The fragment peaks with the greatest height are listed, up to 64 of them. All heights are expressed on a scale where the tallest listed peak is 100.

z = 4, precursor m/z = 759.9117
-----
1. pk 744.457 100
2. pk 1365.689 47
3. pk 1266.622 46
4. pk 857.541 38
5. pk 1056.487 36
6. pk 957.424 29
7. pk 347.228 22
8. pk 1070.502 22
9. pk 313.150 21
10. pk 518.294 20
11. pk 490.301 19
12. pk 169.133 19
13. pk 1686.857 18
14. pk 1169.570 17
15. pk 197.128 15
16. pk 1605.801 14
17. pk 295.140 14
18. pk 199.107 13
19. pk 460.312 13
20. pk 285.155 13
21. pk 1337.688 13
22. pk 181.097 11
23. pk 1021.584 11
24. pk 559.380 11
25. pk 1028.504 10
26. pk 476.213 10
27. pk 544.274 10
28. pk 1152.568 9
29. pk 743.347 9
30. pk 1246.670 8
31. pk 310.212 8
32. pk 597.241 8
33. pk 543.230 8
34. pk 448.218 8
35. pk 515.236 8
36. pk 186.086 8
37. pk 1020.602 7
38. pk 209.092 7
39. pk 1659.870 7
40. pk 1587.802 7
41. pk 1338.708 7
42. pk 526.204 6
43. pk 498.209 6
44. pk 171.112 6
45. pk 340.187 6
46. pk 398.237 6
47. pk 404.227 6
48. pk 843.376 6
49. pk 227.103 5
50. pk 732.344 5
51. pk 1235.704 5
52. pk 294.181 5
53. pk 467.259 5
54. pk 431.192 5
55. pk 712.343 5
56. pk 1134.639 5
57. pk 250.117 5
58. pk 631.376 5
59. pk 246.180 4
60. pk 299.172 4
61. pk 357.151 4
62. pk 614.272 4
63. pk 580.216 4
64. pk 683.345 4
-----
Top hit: EPIPVLPTVHYNMGGVPTNYIGQVITVK
Confidence in the match: high
PTMs: none
Chemical formula: C140H222N34O39S
Calculated monoisotopic mass: 3035.6154 Da
Explained intensity: 49%
Bond coverage: 13 of 27
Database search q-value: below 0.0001
From protein: succinate dehydrogenase (g.20517, A0A1B6EZ12)
Position in protein: 59-86
Order taken from the database: E1-P2, P4-Y11, N12-G15, V16-P17, G22-Q23, V27-K28
Fragment ions: 199.11 = a2 | 209.09 = b2-H2O | 227.10 = b2 | 246.18 = y2 | 285.16 = internal GQV | 295.14 = internal PTN-H2O | 299.17 = internal IGQ | 310.21 = internal IPV | 313.15 = internal PTN | 340.19 = b3 | 347.23 = y3 | 398.24 = internal IGQV | 448.22 = internal NYIG | 460.31 = y4 | 476.21 = internal PTNY | 518.29 = b5-H2O | 559.38 = y5 | 631.38 = b6-H2O | 712.34 = internal PTVHYN | 744.46 = y7 | 857.54 = y8 | 1020.60 = y9 | 1134.64 = y10 | 1235.70 = y11 | 1246.67 = b11 | 1587.80 = b15-H2O | 1605.80 = b15 | 1659.87 = y16-NH3 | 1686.86 = b16-H2O

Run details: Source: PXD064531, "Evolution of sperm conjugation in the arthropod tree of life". Experimental condition: organism: Cuerna striata; material: spermatostyles (pooled from several males); extract: SDS-PAGE gel slice, in-gel tryptic digest; fraction: gel slice 2. Cleavage enzyme: trypsin. Which instrument? Orbitrap Fusion Lumos.